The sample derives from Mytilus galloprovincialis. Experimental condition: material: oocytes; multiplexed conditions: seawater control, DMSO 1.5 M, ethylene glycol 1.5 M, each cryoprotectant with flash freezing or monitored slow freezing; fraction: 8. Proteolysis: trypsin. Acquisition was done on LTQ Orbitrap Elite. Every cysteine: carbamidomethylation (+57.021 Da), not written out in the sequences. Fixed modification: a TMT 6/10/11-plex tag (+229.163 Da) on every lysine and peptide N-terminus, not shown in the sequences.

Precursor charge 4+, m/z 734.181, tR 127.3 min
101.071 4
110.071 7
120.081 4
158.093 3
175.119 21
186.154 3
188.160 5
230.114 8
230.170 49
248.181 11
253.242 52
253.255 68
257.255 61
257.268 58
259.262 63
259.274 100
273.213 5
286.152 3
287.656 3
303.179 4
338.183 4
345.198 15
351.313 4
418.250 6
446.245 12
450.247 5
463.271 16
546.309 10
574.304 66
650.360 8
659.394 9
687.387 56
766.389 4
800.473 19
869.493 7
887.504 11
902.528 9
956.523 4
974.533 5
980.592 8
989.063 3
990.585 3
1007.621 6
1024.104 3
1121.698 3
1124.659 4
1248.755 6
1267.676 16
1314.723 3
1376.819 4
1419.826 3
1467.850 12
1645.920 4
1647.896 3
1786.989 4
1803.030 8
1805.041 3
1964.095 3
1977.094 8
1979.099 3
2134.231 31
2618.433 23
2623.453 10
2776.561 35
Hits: {"DTQLISSPEKQQLKSIFQR": "confident"}
Modifications: only the fixed ones | Monoisotopic mass: 2932.6954 Da | Backbone bonds with an ion: 14 of 18 | Taxon: Mytilus galloprovincialis | Precursor neutral mass: 2932.695 Da
Fragment annotation:
* 574.304 = b3
* 687.387 = b4
* 230.170 = intact tag
* 2134.231 = y14
* 175.119 = y1
* 800.473 = b5
* 345.198 = b1
* 446.245 = b2
* 887.504 = b6
* 546.309 = a3
* 659.394 = a4
* 650.360 = y5
* 980.592 = y12 2+
* 869.493 = b6-H2O
* 1007.621 = y6
* 1248.755 = y8
* 418.250 = a2
* 974.533 = b7
* 450.247 = y3
* 956.523 = b7-H2O
* 1376.819 = y9
* 303.179 = y2
* 120.081 = immonium F
* 101.071 = immonium Q
* 158.093 = y1-NH3
* 1024.104 = y13 2+
* 990.585 = y6-NH3
* 286.152 = y2-NH3